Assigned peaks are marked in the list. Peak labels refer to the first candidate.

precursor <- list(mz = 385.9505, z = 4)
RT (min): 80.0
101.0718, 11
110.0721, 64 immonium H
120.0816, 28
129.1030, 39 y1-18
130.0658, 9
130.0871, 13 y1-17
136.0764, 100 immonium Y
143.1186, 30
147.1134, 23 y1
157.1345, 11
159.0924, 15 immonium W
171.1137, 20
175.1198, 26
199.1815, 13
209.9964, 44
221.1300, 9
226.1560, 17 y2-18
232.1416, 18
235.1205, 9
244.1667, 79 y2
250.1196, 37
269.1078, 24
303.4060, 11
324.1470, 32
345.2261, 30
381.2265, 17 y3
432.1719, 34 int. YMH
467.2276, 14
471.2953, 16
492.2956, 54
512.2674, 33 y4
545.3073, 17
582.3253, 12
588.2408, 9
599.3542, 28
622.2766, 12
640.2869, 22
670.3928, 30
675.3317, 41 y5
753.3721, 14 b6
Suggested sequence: LWHTTNIYMHPK
Assignment confidence: firm
Elemental formula: C72H105N19O17S
Precursor neutral mass: 1539.773 Da
Stretches of unproven order: L1-N6

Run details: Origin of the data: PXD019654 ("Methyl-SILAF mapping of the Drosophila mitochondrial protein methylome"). Organism: Drosophila melanogaster. Digested with trypsin. Which fragmentation method? HCD.